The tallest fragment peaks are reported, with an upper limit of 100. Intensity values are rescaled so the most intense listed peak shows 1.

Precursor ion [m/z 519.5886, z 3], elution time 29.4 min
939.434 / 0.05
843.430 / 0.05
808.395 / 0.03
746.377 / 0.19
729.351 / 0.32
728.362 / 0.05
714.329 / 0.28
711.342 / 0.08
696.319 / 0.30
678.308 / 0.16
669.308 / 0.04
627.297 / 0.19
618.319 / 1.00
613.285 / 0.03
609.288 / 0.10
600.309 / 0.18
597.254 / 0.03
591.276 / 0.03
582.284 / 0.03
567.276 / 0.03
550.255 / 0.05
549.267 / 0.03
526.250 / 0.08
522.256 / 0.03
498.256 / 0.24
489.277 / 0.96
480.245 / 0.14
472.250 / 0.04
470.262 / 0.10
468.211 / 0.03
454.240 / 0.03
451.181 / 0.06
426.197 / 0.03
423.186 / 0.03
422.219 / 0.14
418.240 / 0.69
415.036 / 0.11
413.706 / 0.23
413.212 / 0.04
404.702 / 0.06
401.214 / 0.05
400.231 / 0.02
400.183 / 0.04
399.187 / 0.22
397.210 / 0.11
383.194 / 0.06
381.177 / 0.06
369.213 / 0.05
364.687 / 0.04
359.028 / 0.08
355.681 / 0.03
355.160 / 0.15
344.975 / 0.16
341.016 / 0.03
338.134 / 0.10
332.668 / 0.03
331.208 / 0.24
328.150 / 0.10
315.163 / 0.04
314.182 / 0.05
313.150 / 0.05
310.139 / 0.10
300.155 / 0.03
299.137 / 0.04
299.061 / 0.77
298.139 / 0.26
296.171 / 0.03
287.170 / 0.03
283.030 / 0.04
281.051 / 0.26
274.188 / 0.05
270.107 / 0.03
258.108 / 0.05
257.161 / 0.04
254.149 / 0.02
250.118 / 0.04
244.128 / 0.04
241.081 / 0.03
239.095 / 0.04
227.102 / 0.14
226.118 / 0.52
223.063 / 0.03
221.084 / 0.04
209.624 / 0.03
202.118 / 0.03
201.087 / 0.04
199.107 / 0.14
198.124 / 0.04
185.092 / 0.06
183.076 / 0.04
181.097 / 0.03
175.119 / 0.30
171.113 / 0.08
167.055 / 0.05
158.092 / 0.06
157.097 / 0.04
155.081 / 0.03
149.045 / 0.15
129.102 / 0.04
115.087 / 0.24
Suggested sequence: TPEAVESPQEASGVR, 99%
Molecular formula: C64H105N19O26
Explained intensity: 72%
Bonds covered: 14 of 14
Observed mass: 1555.744 Da
Labelled peaks: [(175.12, "y(1)"), (274.19, "y(2)"), (331.21, "y(3)"), (418.24, "y(4)"), (209.62, "y(4)²⁺"), (489.28, "y(5)"), (618.32, "y(6)"), (746.38, "y(7)"), (843.43, "y(8)"), (422.22, "y(8)²⁺"), (728.36, "y(14)²⁺"), (199.11, "b(2)"), (328.15, "b(3)"), (399.19, "b(4)"), (498.26, "b(5)"), (627.30, "b(6)"), (714.33, "b(7)"), (939.43, "b(9)"), (158.09, "y(1)-NH3"), (257.16, "y(2)-NH3"), (314.18, "y(3)-NH3"), (400.23, "y(4)-H2O"), (401.21, "y(4)-NH3"), (472.25, "y(5)-NH3"), (600.31, "y(6)-H2O"), (729.35, "y(7)-NH3"), (364.69, "y(7)-H2O²⁺"), (413.21, "y(8)-H2O²⁺"), (413.71, "y(8)-NH3²⁺"), (181.10, "b(2)-H2O"), (310.14, "b(3)-H2O"), (381.18, "b(4)-H2O"), (480.25, "b(5)-H2O"), (609.29, "b(6)-H2O"), (696.32, "b(7)-H2O"), (171.11, "a(2)"), (300.16, "a(3)"), (470.26, "a(5)"), (129.10, "GV-CO internal"), (157.10, "GV internal"), (183.08, "EA-H2O internal"), (185.09, "SP internal"), (198.12, "PQ-CO internal"), (201.09, "EA internal"), (226.12, "PQ internal"), (227.10, "PE internal"), (244.13, "SGV internal"), (258.11, "QE internal"), (298.14, "PEA internal"), (313.15, "SPQ internal"), (315.16, "ASGV internal"), (355.16, "PQE internal"), (397.21, "PEAV internal"), (426.20, "PQEA internal"), (526.25, "PEAVE internal"), (613.29, "PEAVES internal")]

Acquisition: The sample was sourced from Homo sapiens. The proteins had been digested by trypsin. Frag. method: HCD.